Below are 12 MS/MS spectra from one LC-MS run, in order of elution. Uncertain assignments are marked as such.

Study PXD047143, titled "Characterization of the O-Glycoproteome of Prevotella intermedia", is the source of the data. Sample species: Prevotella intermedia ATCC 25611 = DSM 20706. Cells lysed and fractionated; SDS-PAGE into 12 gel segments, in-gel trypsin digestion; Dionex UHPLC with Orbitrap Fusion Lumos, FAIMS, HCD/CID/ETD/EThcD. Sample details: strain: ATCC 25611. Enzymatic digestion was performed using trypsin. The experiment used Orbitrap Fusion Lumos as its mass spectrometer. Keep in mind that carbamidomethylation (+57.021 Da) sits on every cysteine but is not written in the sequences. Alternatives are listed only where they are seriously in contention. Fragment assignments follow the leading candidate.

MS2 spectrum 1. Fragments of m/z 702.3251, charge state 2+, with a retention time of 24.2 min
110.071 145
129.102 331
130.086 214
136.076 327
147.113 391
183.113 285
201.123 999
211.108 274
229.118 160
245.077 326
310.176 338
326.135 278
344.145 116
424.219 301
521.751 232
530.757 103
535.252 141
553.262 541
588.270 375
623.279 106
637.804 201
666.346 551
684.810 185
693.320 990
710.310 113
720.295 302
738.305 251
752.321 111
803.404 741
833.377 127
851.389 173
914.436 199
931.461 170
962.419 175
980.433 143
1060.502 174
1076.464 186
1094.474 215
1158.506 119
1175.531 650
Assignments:
147.113,y(1) +K
310.176,y(2) +Y
424.219,y(3) +N
553.262,y(4) +E
666.346,y(5) +I
803.404,y(6) +H
931.461,y(7) +Q
1060.502,y(8) +E
530.757,y(8)^2+
1175.531,y(9) +D
588.270,y(9)^2+
637.804,y(10)^2+ +V
229.118,b(2) +EV
344.145,b(3) +D
738.305,b(6) +EQH
851.389,b(7) +I
980.433,b(8) +E
1094.474,b(9) +N
129.102,y(1)-H2O
130.086,y(1)-NH3
535.252,y(4)-H2O
914.436,y(7)-NH3
521.751,y(8)-H2O^2+
1158.506,y(9)-NH3
211.108,b(2)-H2O
326.135,b(3)-H2O
720.295,b(6)-H2O
833.377,b(7)-H2O
962.419,b(8)-H2O
1076.464,b(9)-H2O
201.123,a(2)
710.310,a(6)
693.320,precursor-H2O^2+
245.077,DE internal
110.071,H immonium
136.076,Y immonium
Peptide: EVDEQHIENYK
Confidence: 99%
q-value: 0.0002; Peptide ends: one end was not made by the enzyme

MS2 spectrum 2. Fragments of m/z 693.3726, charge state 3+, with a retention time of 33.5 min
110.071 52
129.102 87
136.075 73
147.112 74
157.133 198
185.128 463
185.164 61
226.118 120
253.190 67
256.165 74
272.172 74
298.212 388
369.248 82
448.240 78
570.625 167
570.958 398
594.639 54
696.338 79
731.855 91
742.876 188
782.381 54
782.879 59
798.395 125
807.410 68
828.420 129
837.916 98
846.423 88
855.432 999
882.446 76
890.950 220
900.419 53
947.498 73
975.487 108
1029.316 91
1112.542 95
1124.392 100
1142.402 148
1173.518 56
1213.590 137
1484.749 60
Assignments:
147.112,y(1) +K
448.240,y(4) +EAT
828.420,y(8)
975.487,y(9) +F
1112.542,y(10) +H
1213.590,y(11) +T
1484.749,y(14) +GTI
742.876,y(14)^2+
855.432,y(16)^2+ +PQ
890.950,y(17)^2+ +A
947.498,y(18)^2+ +L
185.128,b(2) +LA
298.212,b(3) +L
369.248,b(4) +A
129.102,y(1)-H2O
798.395,y(15)-NH3^2+
846.423,y(16)-H2O^2+
157.133,a(2)
226.118,PQ internal
256.165,ALA internal
110.071,H immonium
Peptide: LALAPQGTITHFGSHVEATK
Confidence: 99%
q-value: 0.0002; Peptide ends: one end was not made by the enzyme

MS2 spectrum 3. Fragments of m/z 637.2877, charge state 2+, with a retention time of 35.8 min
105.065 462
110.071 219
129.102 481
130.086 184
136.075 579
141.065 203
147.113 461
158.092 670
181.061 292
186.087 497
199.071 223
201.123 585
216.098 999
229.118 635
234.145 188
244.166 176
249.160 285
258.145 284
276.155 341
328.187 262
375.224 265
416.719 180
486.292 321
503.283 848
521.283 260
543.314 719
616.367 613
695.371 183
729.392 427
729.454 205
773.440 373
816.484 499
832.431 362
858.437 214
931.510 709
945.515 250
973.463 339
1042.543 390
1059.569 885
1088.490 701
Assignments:
147.113,y(1) +K
276.155,y(2) +E
486.292,y(4) +PL
543.314,y(5) +G
729.392,y(6) +W
858.437,y(7) +E
973.463,y(8) +D
1088.490,y(9) +N(deam)
186.087,b(2) +NA
129.102,y(1)-H2O
130.086,y(1)-NH3
258.145,y(2)-H2O
158.092,a(2)
Peptide: NAN(deam)DEWGPLEK
Confidence: 99%
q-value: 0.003

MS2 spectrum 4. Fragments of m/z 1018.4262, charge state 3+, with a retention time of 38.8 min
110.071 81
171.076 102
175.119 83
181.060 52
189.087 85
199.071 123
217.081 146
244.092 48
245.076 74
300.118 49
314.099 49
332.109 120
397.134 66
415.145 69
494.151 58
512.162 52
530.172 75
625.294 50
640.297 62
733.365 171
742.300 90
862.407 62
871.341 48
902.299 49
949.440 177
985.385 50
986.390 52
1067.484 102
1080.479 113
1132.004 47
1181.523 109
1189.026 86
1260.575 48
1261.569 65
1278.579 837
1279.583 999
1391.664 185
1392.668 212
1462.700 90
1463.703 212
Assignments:
175.119,y(1) +R
733.365,y(6)
862.407,y(7) +E
949.440,y(8) +S
1080.479,y(9) +M
217.081,b(2) +ES
986.390,b(18)^2+
199.071,b(2)-H2O
300.118,b(3)-H2O
415.145,b(4)-H2O
530.172,b(5)-H2O
902.299,b(8)-H2O
189.087,a(2)
314.099,TDD-H2O internal
332.109,TDD internal
110.071,H immonium
Peptide: ESTDDENENEDTSHALPSMSEGQMLER with an M+2 precursor
Confidence: 45%
Competing matches: ESTDDENENEDTSH(ox)ALPAMSEGQMLER with an M+2 precursor - 5%; ESTDDENENEDTSHALP(ox)AMSEGQMLER with an M+2 precursor - 5%

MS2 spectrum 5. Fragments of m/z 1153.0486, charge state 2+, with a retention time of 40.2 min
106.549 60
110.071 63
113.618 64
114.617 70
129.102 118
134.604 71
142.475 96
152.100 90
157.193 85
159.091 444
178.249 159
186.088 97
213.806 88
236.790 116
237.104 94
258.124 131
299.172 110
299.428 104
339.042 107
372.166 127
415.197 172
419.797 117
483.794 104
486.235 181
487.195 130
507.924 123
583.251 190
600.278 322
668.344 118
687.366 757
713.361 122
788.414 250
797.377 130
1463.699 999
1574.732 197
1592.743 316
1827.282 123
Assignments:
687.366,y(6)
788.414,y(7) +T
1463.699,y(13)
1592.743,y(14) +E
415.197,b(3) +IDW
486.235,b(4) +A
600.278,b(5) +N
713.361,b(6) +I
129.102,y(1)-H2O
1574.732,y(14)-H2O
583.251,b(5)-NH3
186.088,AN internal
258.124,WA internal
299.172,ANI internal
372.166,WAN internal
487.195,DWAN internal
159.091,W immonium
Peptide: IDWANIEPTYNAETPAEKN(deam)K
Confidence: 70%

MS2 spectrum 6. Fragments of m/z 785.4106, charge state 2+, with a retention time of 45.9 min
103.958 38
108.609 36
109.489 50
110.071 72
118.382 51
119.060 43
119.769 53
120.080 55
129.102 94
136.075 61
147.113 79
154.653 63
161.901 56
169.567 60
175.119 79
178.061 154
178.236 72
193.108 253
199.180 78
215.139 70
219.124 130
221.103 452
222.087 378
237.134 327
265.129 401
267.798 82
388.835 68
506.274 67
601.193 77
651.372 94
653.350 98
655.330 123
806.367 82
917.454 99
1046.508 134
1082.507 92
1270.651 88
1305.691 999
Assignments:
147.113,y(1) +K
651.372,y(5)
1305.691,y(11)
653.350,y(11)^2+
265.129,b(2) +(+26)-TH
806.367,b(7)
1082.507,b(9) +IY
129.102,y(1)-H2O
237.134,a(2)
215.139,TI internal
655.330,PTIDDI internal
110.071,H immonium
136.075,Y immonium
Peptide: (+26)-THPTIDDIYVELK
Confidence: 30%

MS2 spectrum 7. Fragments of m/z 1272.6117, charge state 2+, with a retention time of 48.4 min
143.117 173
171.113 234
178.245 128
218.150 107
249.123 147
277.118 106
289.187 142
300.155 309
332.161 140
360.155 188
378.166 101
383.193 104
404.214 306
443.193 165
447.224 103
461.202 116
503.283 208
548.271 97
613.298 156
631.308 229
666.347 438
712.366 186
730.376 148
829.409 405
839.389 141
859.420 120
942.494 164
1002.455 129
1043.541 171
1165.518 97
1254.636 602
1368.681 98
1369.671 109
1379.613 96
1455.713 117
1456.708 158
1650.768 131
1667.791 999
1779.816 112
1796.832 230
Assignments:
218.150,y(2) +AK
289.187,y(3) +A
404.214,y(4) +D
503.283,y(5) +V
666.347,y(6) +Y
829.409,y(7) +Y
942.494,y(8) +L
1043.541,y(9) +T
1254.636,y(11) +PN
1368.681,y(12) +N
1455.713,y(13) +S
1667.791,y(15) +PN(deam)
1796.832,y(16) +E
171.113,b(2) +GI
300.155,b(3) +E
447.224,b(4) +F
548.271,b(5) +T
1650.768,y(15)-NH3
1779.816,y(16)-NH3
631.308,b(6)-H2O
730.376,b(7)-H2O
859.420,b(8)-H2O
143.117,a(2)
249.123,FT internal
277.118,EF internal
360.155,EFT-H2O internal
378.166,EFT internal
1456.708,y(13) iso1
Peptide: GIEFTTVEPN(deam)SNPNTLYYVDAAK
Confidence: 70%
Competing matches: GIEFTTVEPNSN(deam)PNTLYYVDAAK - 25%

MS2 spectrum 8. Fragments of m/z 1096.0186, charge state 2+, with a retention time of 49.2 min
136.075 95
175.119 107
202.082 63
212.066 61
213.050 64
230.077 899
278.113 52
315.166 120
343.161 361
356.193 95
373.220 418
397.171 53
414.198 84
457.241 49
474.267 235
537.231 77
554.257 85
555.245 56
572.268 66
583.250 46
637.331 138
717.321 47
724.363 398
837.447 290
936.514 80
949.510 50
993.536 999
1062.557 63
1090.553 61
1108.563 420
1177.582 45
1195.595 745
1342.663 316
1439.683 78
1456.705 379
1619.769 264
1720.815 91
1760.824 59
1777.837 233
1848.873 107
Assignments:
175.119,y(1) +R
373.220,y(3) +PT
474.267,y(4) +T
637.331,y(5) +Y
724.363,y(6) +S
837.447,y(7) +L
936.514,y(8) +V
993.536,y(9) +G
1108.563,y(10) +N(deam)
1195.595,y(11) +S
1342.663,y(12) +F
1456.705,y(13) +N
1619.769,y(14) +Y
1720.815,y(15) +T
1777.837,y(16) +G
1848.873,y(17) +A
230.077,b(2) +DN
343.161,b(3) +I
414.198,b(4) +A
572.268,b(6) +GT
356.193,y(3)-NH3
457.241,y(4)-NH3
1090.553,y(10)-H2O
1177.582,y(11)-H2O
1439.683,y(13)-NH3
1760.824,y(16)-NH3
212.066,b(2)-H2O
213.050,b(2)-NH3
397.171,b(4)-NH3
554.257,b(6)-H2O
555.245,b(6)-NH3
717.321,b(7)-H2O
202.082,a(2)
315.166,a(3)
278.113,YN internal
136.075,Y immonium
Peptide: DNIAGTYNFSN(deam)GVLSYTPTR
Confidence: 99%
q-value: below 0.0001

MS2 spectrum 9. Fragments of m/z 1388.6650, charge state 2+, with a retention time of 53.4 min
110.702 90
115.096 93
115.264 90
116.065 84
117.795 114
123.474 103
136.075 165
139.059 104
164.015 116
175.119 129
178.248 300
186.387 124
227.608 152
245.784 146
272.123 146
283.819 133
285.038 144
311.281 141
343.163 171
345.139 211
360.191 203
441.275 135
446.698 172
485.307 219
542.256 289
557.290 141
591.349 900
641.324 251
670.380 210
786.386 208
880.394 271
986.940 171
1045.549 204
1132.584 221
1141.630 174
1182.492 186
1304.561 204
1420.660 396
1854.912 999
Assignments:
591.349,y(5)
1045.549,y(9)
1132.584,y(10) +S
542.256,b(6)
641.324,b(7) +V
272.123,GDV internal
136.075,Y immonium
Peptide: AAQGDVVITMDADLQ(deam)DSPDEIPALYK
Confidence: 50%
Competing matches: AAQGDVVITMDADLQDSPDEIPALYK with an M+1 precursor - 5%

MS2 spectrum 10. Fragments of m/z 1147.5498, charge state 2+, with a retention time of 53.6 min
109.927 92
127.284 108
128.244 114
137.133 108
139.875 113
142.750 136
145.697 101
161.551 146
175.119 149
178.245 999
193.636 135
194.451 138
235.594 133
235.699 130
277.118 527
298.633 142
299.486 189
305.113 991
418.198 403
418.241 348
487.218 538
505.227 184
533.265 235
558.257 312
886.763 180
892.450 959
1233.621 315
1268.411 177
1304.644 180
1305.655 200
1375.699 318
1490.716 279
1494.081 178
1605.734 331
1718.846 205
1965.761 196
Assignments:
175.119,y(1) +R
418.241,y(3) +KD
533.265,y(4) +D
892.450,y(7) +PYV
1233.621,y(10) +NNL
1304.644,y(11) +A
1375.699,y(12) +A
1490.716,y(13) +D
1605.734,y(14) +D
1718.846,y(15) +I
305.113,b(2) +(+26)-DY
418.198,b(3) +L
505.227,b(4) +S
487.218,b(4)-H2O
558.257,b(5)-H2O
277.118,a(2)
1305.655,y(11) iso1
Peptide: (+26)-DYLSAIDDAANNLPYVDKDR
Confidence: 85%
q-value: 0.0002

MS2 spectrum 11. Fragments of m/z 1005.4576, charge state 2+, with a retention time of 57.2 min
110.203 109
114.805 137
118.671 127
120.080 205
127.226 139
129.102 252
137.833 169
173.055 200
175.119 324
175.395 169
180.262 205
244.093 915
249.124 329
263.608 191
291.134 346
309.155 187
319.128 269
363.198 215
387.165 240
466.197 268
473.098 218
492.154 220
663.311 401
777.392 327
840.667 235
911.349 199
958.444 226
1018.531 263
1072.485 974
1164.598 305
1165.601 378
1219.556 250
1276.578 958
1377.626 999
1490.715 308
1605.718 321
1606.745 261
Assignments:
175.119,y(1) +R
363.198,y(3) +ST
958.444,y(7)
1072.485,y(9) +GG
1219.556,y(10) +F
1276.578,y(11) +G
1377.626,y(12) +T
1490.715,y(13) +L
387.165,b(3)-H2O
249.124,a(2)
244.093,QD internal
120.080,F immonium
Peptide: EFQDLTGFGGFM(ox)W(ox)VSTR
Confidence: 70%

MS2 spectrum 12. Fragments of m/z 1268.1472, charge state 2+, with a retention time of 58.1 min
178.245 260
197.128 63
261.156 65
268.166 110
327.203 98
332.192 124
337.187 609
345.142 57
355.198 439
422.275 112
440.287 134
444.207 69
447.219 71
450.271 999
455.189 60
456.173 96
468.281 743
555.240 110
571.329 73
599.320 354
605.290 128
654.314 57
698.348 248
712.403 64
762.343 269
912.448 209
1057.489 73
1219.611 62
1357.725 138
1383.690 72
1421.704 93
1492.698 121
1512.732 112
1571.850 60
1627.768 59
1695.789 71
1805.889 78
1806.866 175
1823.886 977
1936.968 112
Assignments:
261.156,y(2) +NK
332.192,y(3) +A
447.219,y(4) +D
605.290,y(6) +SA
1383.690,y(12)
1512.732,y(13) +E
1627.768,y(14) +D
1823.886,y(16) +PV
912.448,y(16)^2+
1936.968,y(17) +I
197.128,b(2) +(+26)-LG
268.166,b(3) +A
355.198,b(4) +S
468.281,b(5) +L
599.320,b(6) +M
712.403,b(7) +I
1219.611,y(11)-NH3
1805.889,y(16)-H2O
1806.866,y(16)-NH3
337.187,b(4)-H2O
450.271,b(5)-H2O
327.203,a(4)
440.287,a(5)
571.329,a(6)
345.142,SADA internal
Peptide: (+26)-LGASLMIPVDEFNRFTISADANK
Confidence: 90%
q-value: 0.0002